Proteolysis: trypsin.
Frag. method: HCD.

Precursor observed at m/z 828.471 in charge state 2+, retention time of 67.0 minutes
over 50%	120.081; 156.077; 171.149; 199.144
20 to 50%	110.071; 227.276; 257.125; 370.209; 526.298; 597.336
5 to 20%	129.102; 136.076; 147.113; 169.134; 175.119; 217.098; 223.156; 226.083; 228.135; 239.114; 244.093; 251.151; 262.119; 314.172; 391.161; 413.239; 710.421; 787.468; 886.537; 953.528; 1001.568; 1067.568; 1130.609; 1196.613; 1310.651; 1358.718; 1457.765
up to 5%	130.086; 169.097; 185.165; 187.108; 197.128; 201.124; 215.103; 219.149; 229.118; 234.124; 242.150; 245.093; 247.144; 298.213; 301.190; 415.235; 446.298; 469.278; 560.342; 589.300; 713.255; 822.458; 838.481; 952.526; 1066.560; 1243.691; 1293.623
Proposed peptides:
1. VVVDIEDVNLNSVLK [0.90]
PTMs: none; Monoisotopic mass: 1654.9142 Da; Cleavages seen: 10 of 14; Neutral mass: 1654.927 Da
Peak annotations: y(1) = 147.113, y(4) = 446.298, y(5) = 560.342, y(7) = 787.468, y(8) = 886.537, y(9) = 1001.568, y(10) = 1130.609, y(11) = 1243.691, y(12) = 1358.718, b(2) = 199.144, b(3) = 298.213, b(4) = 413.239, y(1)-H2O = 129.102, y(1)-NH3 = 130.086, a(2) = 171.149, internal VVD = 314.172